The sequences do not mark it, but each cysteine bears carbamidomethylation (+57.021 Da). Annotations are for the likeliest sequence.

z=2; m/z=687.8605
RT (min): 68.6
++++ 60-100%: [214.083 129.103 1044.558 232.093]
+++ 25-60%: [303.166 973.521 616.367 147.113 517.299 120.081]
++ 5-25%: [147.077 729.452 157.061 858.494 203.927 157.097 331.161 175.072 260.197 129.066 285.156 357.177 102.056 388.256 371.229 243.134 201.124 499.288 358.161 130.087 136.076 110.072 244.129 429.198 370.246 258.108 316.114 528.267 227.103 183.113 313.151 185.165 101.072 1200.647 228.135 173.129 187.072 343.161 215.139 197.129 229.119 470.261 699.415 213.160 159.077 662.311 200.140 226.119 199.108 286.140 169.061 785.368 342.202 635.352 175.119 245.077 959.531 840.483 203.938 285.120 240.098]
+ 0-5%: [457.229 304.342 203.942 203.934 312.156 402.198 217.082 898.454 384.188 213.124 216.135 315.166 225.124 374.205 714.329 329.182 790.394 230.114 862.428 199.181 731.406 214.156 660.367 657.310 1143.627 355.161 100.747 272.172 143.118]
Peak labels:
mz,ion
147.113,y(1)+ +K
260.197,y(2)+ +I
388.256,y(3)+ +Q
517.299,y(4)+ +E
616.367,y(5)+ +V
729.452,y(6)+ +L
858.494,y(7)+ +E
973.521,y(8)+ +D
1044.558,y(9)+ +A
1143.627,y(10)+ +V
1200.647,y(11)+ +G
175.072,b(2)+ +SS
232.093,b(3)+ +G
331.161,b(4)+ +V
402.198,b(5)+ +A
129.103,y(1)-H2O+
130.087,y(1)-NH3+
370.246,y(3)-H2O+
371.229,y(3)-NH3+
499.288,y(4)-H2O+
840.483,y(7)-H2O+
157.061,b(2)-H2O+
214.083,b(3)-H2O+
313.151,b(4)-H2O+
384.188,b(5)-H2O+
147.077,a(2)+
303.166,a(4)+
374.205,a(5)+
157.097,int GV
159.077,int AD-CO
185.165,int LV-CO
187.072,int AD
201.124,int VE-CO
213.160,int LV
215.139,int EL-CO
217.082,int DE-CO
225.124,int EL-H2O
226.119,int SGV-H2O
228.135,int GVA
229.119,int VE
230.114,int EQ-CO
240.098,int EQ-H2O
243.134,int EL
244.129,int SGV
245.077,int DE
258.108,int EQ
286.140,int VAD
315.166,int SGVA
316.114,int ADE
342.202,int ELV
343.161,int GVAD
357.177,int VEQ
358.161,int DEL
429.198,int ADEL
457.229,int DELV
470.261,int LVEQ
101.072,immonium Q
102.056,immonium E
Candidate: SSGVADELVEQIK
Chance of being right: 99%
Mods: none | Matched intensity: 79% | Bonds covered: 11 of 12 | Neutral mass: 1373.706 Da

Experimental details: Enzyme: trypsin. Acquisition instrument: Q Exactive.